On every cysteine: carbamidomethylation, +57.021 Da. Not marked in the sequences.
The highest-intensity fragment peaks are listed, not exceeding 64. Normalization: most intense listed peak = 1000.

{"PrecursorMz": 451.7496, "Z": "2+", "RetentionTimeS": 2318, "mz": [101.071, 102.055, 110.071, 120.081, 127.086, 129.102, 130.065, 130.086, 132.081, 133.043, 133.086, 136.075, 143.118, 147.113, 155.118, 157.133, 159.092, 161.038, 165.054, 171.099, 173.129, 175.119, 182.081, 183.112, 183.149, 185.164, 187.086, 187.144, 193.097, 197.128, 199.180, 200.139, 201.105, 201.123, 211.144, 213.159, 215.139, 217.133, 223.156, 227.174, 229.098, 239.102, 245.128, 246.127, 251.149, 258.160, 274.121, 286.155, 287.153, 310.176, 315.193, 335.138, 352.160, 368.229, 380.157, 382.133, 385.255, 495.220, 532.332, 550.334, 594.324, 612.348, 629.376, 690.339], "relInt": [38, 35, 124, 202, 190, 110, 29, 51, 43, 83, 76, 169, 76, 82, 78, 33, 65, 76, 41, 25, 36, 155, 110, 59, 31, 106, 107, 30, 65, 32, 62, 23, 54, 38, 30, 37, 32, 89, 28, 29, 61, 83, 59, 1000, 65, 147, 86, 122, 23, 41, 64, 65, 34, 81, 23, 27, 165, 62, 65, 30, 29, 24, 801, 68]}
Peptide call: CIPFPLR (0.75)
Measured neutral mass: 901.485 Da
Explained peaks:
175.119  y1
385.255  y3
629.376  y5
315.193  y5^2+
274.121  b2
368.229  y3-17
612.348  y5-17
133.043  a1
246.127  a2
183.149  int(IP-28)
211.144  int(IP)
217.133  int(PF-28)
245.128  int(PF)
120.081  imm. F

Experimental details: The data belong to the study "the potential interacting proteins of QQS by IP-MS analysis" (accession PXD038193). Source organism: Arabidopsis thaliana. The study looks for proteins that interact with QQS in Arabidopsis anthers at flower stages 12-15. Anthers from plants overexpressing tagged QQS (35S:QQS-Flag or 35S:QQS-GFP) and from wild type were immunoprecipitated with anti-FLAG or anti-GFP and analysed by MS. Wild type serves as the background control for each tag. Recorded for this sample: material: anthers; time: flower stage 12-15; genotype: wild type; extract: anti-FLAG immunoprecipitation. The protein sample was treated with trypsin for digestion. Acquisition details: instrument LTQ, fragmentation HCD.